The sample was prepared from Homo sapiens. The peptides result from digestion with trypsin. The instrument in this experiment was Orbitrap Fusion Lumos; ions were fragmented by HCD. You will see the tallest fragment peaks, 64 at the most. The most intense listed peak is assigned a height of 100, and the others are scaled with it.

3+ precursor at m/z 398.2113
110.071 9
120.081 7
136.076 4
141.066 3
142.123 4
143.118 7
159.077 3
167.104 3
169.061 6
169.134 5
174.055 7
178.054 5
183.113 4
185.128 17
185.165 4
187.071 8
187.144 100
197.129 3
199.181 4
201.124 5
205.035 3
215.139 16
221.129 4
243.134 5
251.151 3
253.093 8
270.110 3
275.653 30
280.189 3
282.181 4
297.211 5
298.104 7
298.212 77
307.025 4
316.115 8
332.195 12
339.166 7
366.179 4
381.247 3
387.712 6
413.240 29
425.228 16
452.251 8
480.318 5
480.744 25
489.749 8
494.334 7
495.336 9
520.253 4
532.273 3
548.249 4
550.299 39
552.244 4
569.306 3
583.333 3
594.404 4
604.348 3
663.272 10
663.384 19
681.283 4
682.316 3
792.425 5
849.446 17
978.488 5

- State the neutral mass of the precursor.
  The calculation (m/z − 1.00728) × 3 returns 1191.612 Da.

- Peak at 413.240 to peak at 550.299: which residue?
  A residue mass of 137.059, that of histidine (H), matches the observed gap of 137.059.

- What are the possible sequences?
  1. TLEGELHDLR[Label:13C(6)15N(4)] (very strong, 99%)

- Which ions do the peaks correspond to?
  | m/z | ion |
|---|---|
| 110.07 | imm. H |
| 159.08 | internal-EG-CO |
| 169.06 | internal-EG-H2O |
| 185.13 | y1 |
| 187.07 | internal-EG |
| 187.14 | a2 |
| 197.13 | b2-H2O |
| 215.14 | b2 |
| 243.13 | internal-LE |
| 251.15 | internal-LH |
| 253.09 | internal-HD |
| 275.65 | y4(2+) |
| 298.10 | internal-EGE-H2O |
| 298.21 | y2 |
| 316.12 | internal-EGE |
| 332.20 | y5(2+) |
| 366.18 | internal-LHD |
| 387.71 | y6-H2O(2+) |
| 413.24 | y3 |
| 425.23 | y7(2+) |
| 480.74 | y8-H2O(2+) |
| 489.75 | y8(2+) |
| 550.30 | y4 |
| 663.38 | y5 |
| 792.43 | y6 |
| 849.45 | y7 |
| 978.49 | y8 |